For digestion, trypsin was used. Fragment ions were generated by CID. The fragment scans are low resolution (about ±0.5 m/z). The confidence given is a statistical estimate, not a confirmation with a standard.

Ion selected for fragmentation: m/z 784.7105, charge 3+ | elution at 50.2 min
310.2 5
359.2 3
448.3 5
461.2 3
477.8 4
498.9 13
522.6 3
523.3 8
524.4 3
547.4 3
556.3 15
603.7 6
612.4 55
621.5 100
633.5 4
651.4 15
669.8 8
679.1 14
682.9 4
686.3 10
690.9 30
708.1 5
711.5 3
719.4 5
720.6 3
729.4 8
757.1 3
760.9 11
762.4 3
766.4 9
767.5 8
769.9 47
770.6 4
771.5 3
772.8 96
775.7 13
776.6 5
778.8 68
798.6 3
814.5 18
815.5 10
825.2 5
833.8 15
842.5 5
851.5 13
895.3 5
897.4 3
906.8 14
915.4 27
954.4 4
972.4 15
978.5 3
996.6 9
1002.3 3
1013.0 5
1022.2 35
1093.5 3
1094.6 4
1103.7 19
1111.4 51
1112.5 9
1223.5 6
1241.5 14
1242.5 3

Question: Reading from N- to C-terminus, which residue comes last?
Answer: The residue is lysine (K).

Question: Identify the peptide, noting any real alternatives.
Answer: LVHTAEPFTDPGDGTGAYNVYK (confident)

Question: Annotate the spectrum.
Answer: y2 310.2; y4 523.3; y5 686.3; y7 814.5; y12 1241.5; y12^2 621.5; y13^2 679.1; y14^2 729.4; y16^2 851.5; b6 651.4; b8 895.3; b8^2 448.3; b9 996.6; b9^2 498.9; b10 1111.4; b10^2 556.3; b13^2 690.9; b14^2 719.4; b15^2 769.9; b17^2 833.8; b20^2 1022.2; b21^2 1103.7; y8-H2O 897.4; y9-H2O 954.4; y12-H2O 1223.5; y12-H2O^2 612.4; y13-H2O^2 669.8; b9-H2O 978.5; b10-H2O 1093.5; b15-H2O^2 760.9; y8 or b18^2 915.4; y9 or b19^2 972.4; p-H2O^3 778.8; y4+i 524.4; y7+i 815.5; b10+i 1112.5; y12+i 1242.5

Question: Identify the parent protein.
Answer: ABC-type glycerol-3-phosphate transport system, substrate-binding protein (SAMN02745229_02996, A0A1M6APG3, Butyrivibrio fibrisolvens), residues 261 to 282.

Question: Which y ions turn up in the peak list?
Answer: y2, y4, y5, y7, y12, y13, y14 and y16.